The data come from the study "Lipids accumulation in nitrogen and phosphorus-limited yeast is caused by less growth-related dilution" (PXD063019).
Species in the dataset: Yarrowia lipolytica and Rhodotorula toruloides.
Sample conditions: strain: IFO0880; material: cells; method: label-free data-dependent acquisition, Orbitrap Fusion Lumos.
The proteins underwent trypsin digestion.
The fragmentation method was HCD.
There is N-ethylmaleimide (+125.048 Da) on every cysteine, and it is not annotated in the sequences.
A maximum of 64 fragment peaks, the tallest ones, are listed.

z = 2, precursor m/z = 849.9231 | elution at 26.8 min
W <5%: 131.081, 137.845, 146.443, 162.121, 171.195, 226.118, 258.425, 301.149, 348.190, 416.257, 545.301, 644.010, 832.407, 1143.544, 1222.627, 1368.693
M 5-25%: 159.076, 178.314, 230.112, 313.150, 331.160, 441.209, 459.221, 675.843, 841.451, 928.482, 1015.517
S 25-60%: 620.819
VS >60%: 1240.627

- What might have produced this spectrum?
  SAATQPQSSPAQEQLR
Probability: 0.99
Other contenders: none in contention

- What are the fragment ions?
  131.081 a2 | 159.076 b2 | 226.118 QP internal | 230.112 b3 | 301.149 ATQ internal | 313.150 b4-H2O | 331.160 b4 | 416.257 y3 | 441.209 b5-H2O | 459.221 b5 | 545.301 y4 | 620.819 y11^2 | 675.843 y12-H2O^2 | 841.451 y7 | 928.482 y8 | 1015.517 y9 | 1222.627 y11-H2O | 1240.627 y11 | 1368.693 y12

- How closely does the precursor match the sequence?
  The calculated m/z comes out at 849.9239, for an error of -1.0 ppm.

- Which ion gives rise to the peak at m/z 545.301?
  At m/z 545.301 the ion is y4, which denotes the last 4 residues (EQLR), charge 1+.

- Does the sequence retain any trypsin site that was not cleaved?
  Missed sites: 0.